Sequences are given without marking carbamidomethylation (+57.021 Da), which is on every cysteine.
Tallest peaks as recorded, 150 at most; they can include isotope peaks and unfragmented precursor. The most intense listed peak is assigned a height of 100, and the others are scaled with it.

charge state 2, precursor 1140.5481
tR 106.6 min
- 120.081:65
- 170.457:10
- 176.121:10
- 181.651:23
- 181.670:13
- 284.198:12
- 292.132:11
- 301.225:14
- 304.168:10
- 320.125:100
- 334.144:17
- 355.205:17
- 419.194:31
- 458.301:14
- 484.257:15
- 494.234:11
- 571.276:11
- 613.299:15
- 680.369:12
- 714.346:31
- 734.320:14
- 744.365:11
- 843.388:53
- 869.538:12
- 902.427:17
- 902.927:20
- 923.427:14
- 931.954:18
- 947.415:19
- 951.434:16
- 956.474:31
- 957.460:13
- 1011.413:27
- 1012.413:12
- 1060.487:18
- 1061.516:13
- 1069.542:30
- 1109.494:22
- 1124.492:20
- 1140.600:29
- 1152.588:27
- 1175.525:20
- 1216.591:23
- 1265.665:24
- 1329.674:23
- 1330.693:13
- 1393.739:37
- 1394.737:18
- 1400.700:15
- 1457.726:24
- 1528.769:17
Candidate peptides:
#1 DGFVFGEAGALM[+15.9949]LIETEEHAK (secure, 99%)
Modified residues: oxidation on M12
Share of listed intensity explained: 60%
Bonds covered: 14 of 20
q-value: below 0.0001
Taxon: Mycobacterium tuberculosis
Measured neutral mass: 2279.082 Da
Order not shown by the fragments: D1-F3, F5-E7, H19-K21
What each peak is:
- 120.08: F immonium
- 292.13: a3+
- 304.17: internal-GFV
- 320.13: b3+
- 334.14: internal-FGE
- 355.21: y3+
- 419.19: b4+
- 484.26: y4+
- 613.30: y5+
- 714.35: y6+
- 734.32: b7-H2O+
- 843.39: y7+
- 923.43: a10+
- 951.43: b10+
- 956.47: y8+
- 1069.54: y9+
- 1152.59: y10-CH4SO+
- 1216.59: y10+
- 1329.67: y11+
- 1393.74: y13-CH4SO+
- 1394.74: y13-CH4SO+ M+1
- 1400.70: y12+
- 1457.73: y13+
- 1528.77: y14+

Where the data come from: Organism of origin: Mycobacterium tuberculosis H37Rv. Proteins were proteolysed with trypsin. The instrument in this experiment was Orbitrap Eclipse.